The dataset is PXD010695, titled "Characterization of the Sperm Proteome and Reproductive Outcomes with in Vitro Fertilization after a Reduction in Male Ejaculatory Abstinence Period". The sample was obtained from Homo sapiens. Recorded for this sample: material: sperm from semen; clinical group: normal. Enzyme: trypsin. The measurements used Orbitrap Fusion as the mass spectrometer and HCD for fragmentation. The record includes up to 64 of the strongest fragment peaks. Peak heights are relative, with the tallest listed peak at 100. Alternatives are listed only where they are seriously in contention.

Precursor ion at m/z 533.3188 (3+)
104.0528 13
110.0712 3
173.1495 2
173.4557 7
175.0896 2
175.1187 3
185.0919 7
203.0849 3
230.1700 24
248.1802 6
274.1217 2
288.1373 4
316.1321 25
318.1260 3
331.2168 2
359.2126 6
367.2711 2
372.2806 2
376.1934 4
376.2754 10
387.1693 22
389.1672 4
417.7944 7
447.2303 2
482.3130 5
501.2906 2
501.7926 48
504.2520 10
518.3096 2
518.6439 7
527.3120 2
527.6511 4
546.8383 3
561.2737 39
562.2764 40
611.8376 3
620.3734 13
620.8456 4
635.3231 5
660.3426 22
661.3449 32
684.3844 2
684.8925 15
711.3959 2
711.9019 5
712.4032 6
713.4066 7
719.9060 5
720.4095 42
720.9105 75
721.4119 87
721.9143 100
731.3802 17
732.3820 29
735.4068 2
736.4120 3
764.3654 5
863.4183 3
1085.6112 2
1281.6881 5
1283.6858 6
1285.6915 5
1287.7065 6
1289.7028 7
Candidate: [TMT6plex]-EFEETK[TMT6plex]K[TMT6plex]
Probability correct: 90%
Modifications: a TMT 6/10/11-plex tag on the N-terminus, a TMT 6/10/11-plex tag on K6 and a TMT 6/10/11-plex tag on K7
Formula: C64[13C]12H123N12[15N]3O21
Precursor mass error: +0.9 ppm
Share of listed intensity explained: 11%
Bonds covered: 6 of 6
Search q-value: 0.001
Organism: Homo sapiens
Residues the ladder does not order: none
Assigned peaks: 376.2754 [y1], 367.2711 [y2^2], 417.7944 [y3^2], 482.3130 [y4^2], 546.8383 [y5^2], 620.3734 [y6^2], 359.2126 [b1], 635.3231 [b3], 764.3654 [b4], 611.8376 [b6^2], 331.2168 [a1], 527.3120 [precursor-H2O^3], 230.1700 [whole tag], 527.6511 [precursor-H2O^3 iso1]